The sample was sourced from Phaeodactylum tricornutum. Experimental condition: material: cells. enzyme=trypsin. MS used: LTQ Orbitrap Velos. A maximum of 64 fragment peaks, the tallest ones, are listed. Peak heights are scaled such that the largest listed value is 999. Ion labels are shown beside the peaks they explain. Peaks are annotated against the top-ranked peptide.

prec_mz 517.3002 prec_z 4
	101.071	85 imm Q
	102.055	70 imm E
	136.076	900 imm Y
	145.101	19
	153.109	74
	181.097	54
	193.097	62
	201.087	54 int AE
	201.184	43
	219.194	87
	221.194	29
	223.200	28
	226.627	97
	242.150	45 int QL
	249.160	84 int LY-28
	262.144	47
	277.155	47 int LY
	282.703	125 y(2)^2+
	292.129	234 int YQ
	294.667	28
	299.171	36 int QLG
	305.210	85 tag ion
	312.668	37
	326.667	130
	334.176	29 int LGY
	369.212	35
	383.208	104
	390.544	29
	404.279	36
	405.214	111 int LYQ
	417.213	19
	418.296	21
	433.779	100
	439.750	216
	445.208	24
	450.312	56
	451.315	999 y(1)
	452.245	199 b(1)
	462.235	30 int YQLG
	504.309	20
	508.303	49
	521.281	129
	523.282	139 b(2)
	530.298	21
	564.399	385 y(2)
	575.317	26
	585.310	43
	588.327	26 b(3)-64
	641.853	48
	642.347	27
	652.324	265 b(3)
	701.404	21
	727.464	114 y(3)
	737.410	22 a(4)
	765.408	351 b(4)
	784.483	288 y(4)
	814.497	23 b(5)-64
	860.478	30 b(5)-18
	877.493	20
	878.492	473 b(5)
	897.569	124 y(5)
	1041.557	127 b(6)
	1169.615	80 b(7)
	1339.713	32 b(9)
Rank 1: [+304.2054]-M[+15.9949]AEILYQLGYIK[+304.2054] [99%]
Modifications: an iTRAQ 8-plex tag on the N-terminus, oxidation on M1 and an iTRAQ 8-plex tag on K12 | Formula: C82[13C]14H156N20[15N]2O25S | Calculated mass: 2065.1743 Da | Precursor error: -1.3 ppm | Cleavages seen: 11 of 11 | Taxon: Phaeodactylum tricornutum | Observed mass: 2065.172 Da | Stretches of unproven order: none